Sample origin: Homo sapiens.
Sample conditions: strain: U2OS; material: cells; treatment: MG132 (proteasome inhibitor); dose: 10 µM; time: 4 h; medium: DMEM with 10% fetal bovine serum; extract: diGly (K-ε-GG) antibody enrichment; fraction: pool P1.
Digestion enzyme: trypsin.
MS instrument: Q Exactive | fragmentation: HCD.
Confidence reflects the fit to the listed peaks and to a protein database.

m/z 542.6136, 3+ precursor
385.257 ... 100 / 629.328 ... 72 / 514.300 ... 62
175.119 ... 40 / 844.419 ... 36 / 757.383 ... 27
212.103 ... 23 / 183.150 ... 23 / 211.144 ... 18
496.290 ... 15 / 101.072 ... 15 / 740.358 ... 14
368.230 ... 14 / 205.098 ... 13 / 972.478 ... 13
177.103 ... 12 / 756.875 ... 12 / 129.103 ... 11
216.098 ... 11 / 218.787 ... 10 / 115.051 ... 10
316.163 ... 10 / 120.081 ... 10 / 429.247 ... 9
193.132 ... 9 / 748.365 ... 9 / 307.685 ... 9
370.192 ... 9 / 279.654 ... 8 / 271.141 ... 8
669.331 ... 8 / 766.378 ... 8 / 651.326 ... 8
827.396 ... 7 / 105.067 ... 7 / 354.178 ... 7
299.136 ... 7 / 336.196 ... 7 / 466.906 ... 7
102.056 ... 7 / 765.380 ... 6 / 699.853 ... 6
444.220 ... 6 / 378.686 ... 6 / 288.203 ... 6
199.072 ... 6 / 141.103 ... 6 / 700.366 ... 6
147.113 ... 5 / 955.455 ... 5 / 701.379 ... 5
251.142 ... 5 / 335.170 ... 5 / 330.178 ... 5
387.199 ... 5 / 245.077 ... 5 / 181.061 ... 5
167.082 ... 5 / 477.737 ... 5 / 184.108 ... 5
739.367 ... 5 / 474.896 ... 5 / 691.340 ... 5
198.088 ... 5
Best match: LPNSK[+114.0429]QSQDEPLR [very high]
Molecular formula: C67H112N22O25
Calculated monoisotopic mass: 1624.8169 Da
Precursor error: +1.3 ppm
Explained intensity: 73%
Cleavages seen: 11 of 12
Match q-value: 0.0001
Taxon: Homo sapiens
Order not fixed by the main ion series: S4-K5
Ion assignments:
385.257 ... 100 y3 / 629.328 ... 72 y5 / 514.300 ... 62 y4
175.119 ... 40 y1 / 844.419 ... 36 y7 / 757.383 ... 27 y6
212.103 ... 23 int. PN / 183.150 ... 23 a2 / 211.144 ... 18 b2
496.290 ... 15 y4-H2O / 101.072 ... 15 imm. Q / 740.358 ... 14 y6-NH3
368.230 ... 14 y3-NH3 / 205.098 ... 13 ? / 972.478 ... 13 y8
177.103 ... 12 ? / 756.875 ... 12 y12(2+) / 129.103 ... 11 ?
216.098 ... 11 int. QS / 218.787 ... 10 ? / 115.051 ... 10 ?
316.163 ... 10 ? / 120.081 ... 10 ? / 429.247 ... 9 ?
193.132 ... 9 y3(2+) / 748.365 ... 9 y12-NH3(2+) / 307.685 ... 9 ?
370.192 ... 9 y6-H2O(2+) / 279.654 ... 8 ? / 271.141 ... 8 ?
669.331 ... 8 int. PNSK[+114.0429]Q / 766.378 ... 8 ? / 651.326 ... 8 y10(2+)
827.396 ... 7 y7-NH3 / 105.067 ... 7 ? / 354.178 ... 7 ?
299.136 ... 7 int. PNS / 336.196 ... 7 ? / 466.906 ... 7 ?
102.056 ... 7 imm. E / 765.380 ... 6 ? / 699.853 ... 6 ?
444.220 ... 6 int. NSK[+114.0429] / 378.686 ... 6 ? / 288.203 ... 6 y2
199.072 ... 6 ? / 141.103 ... 6 ? / 700.366 ... 6 ?
147.113 ... 5 ? / 955.455 ... 5 y8-NH3 / 701.379 ... 5 ?
251.142 ... 5 ? / 335.170 ... 5 ? / 330.178 ... 5 int. SK[+114.0429]
387.199 ... 5 ? / 245.077 ... 5 int. DE / 181.061 ... 5 ?
167.082 ... 5 ? / 477.737 ... 5 y8-H2O(2+) / 184.108 ... 5 int. PN-CO
739.367 ... 5 y6-H2O / 474.896 ... 5 ? / 691.340 ... 5 ?
198.088 ... 5 int. QS-H2O